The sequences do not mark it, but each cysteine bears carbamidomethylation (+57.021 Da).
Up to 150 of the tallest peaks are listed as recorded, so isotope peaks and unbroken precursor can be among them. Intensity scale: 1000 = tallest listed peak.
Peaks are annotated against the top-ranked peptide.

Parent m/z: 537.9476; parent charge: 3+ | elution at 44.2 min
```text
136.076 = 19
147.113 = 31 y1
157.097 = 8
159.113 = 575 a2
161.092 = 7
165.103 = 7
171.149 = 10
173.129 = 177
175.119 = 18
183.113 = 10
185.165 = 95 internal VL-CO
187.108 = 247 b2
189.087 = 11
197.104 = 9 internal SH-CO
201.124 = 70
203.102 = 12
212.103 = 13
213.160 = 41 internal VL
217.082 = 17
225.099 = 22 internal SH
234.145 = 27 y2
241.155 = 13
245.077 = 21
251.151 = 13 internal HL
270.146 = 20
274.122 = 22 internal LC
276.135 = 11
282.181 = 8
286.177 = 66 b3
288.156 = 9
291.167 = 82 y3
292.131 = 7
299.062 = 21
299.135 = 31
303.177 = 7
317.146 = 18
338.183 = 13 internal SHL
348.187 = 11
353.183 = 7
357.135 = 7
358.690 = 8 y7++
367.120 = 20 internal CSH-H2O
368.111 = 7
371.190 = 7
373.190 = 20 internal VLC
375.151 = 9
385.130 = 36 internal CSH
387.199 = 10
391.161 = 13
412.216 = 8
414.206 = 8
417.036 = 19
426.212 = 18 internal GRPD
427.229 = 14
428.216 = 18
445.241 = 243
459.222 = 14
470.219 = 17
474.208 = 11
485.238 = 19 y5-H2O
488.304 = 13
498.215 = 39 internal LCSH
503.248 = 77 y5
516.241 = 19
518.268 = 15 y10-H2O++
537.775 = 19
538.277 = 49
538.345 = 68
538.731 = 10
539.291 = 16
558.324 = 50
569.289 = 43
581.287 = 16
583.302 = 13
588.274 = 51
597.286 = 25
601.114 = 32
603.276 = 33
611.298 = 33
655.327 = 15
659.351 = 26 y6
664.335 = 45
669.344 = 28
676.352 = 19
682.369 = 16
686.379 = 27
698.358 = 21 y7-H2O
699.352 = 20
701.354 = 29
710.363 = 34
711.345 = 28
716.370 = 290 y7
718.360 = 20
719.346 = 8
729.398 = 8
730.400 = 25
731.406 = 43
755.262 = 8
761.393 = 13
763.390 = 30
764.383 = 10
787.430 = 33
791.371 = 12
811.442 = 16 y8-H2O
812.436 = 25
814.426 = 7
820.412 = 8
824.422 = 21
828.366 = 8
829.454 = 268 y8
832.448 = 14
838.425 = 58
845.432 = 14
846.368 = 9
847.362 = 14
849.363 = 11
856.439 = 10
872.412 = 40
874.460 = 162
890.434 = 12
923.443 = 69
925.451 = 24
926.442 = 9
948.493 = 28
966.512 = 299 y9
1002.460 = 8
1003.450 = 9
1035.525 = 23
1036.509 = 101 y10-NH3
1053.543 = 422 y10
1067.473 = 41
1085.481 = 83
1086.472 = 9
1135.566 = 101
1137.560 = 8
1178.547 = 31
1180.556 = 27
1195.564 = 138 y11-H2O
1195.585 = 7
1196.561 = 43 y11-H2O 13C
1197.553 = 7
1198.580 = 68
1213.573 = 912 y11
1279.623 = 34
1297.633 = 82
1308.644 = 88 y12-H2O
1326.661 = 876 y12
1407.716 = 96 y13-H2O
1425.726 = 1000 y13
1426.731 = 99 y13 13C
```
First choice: SVVLCSHLGRPDGSK
How sure: high
Theoretical neutral mass: 1610.8199 Da
Precursor error: +0.7 ppm
Bonds covered: 12 of 14
Observed mass: 1610.821 Da
Another precursor seems to contribute: SLSTQIPNSK (2+), giving b2 201.12, b3 288.16, y3 348.19, y4 445.24, y5 558.32, y7 787.43, y8 874.46

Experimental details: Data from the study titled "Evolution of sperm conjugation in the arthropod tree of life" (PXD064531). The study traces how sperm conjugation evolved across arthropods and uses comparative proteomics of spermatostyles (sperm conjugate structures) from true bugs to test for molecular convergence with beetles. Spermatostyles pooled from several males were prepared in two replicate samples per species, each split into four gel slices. The sample: organism: Cuerna striata; material: spermatostyles (pooled from several males); extract: SDS-PAGE gel slice, in-gel tryptic digest; fraction: gel slice 2. Protein cleavage by trypsin. Instrument for these spectra: Orbitrap Fusion Lumos.